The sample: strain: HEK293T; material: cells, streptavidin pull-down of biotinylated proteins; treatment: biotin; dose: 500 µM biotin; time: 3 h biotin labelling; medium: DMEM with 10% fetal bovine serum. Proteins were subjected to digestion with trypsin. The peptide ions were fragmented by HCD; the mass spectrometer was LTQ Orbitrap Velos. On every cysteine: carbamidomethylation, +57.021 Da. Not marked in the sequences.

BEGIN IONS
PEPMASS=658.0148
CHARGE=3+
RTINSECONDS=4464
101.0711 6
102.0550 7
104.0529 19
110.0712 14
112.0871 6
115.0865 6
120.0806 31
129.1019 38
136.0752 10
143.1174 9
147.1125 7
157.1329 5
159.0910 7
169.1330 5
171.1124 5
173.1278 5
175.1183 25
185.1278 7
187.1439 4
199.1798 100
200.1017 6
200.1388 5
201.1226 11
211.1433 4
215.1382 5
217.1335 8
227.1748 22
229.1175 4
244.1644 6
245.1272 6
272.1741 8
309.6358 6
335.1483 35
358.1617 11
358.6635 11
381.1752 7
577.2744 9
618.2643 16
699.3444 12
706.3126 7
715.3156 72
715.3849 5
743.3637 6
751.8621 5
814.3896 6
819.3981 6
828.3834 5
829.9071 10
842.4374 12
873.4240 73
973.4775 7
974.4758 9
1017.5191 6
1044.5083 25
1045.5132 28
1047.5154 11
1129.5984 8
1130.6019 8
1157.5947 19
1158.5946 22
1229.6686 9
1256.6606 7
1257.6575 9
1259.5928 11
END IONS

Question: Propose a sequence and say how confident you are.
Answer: {"LISGVSRPDEVLECIER": "90%"}

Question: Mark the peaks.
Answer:
102.0550 → imm E
112.0871 → imm R-17
175.1183 → y1
199.1798 → a2
227.1748 → b2
577.2744 → y4
699.3444 → y11-18(2+)
706.3126 → y5
751.8621 → y12(2+)
819.3981 → y6
829.9071 → y14(2+)
873.4240 → y15(2+)
1047.5154 → y8
1259.5928 → y10
Probable co-eluting peptide: ENIRTEVMALVPPADCR (3+, m/z 657.66): y2 335.1483, y5 618.2643, y6 715.3156, b6 743.3637, y7 814.3896, b7 842.4374, b8 973.4775, b9 1044.5083, b10 1157.5947, b11 1256.6606